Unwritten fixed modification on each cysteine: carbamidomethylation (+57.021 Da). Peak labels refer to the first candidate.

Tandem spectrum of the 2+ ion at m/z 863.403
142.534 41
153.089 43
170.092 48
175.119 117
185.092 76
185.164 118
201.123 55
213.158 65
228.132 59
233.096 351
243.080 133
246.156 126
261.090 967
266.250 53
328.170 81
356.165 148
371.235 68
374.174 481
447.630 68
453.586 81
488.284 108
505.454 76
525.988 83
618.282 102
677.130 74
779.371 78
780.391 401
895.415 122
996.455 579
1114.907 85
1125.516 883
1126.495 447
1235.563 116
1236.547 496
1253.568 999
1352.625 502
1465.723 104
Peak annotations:
175.119 y(1)
246.156 y(2)
488.284 y(4)
780.391 y(6)
895.415 y(7)
996.455 y(8)
1125.516 y(9)
1253.568 y(10)
1352.625 y(11)
1465.723 y(12)
261.090 b(2)
374.174 b(3)
1235.563 y(10)-H2O
1236.547 y(10)-NH3
618.282 y(10)-H2O^2+
243.080 b(2)-H2O
356.165 b(3)-H2O
233.096 a(2)
185.164 internal LV-CO
213.158 internal LV
228.132 internal VQ
Likeliest peptide: EMLVQETDYELEAR
Match confidence: 0.99
Close rivals: nothing close
PTMs: none | Bond coverage: 10 of 13 | Source protein: ABC-type transporter (Bd2207, Q6ML16) | Position in protein: 206-219 | Organism: Bdellovibrio bacteriovorus | Stretches of unproven order: E1-M2, Y9-E10, L11-E12

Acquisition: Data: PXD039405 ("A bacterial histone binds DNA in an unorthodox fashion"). Whole cell extracts or sucrose-gradient fractions digested with LysC/trypsin (iST PreOmics kit); nano-LC C18 with DMSO/formic acid gradients; data-dependent positive mode on Q Exactive (HCD) or LTQ Orbitrap Velos (CID); MaxQuant label-free quantification. Recorded for this sample: organism: Bdellovibrio bacteriovorus; material: cells; extract: whole cell extract; method: Q Exactive, HCD, 120 min gradient. Protease: trypsin. Tandem mass spectra were obtained by HCD.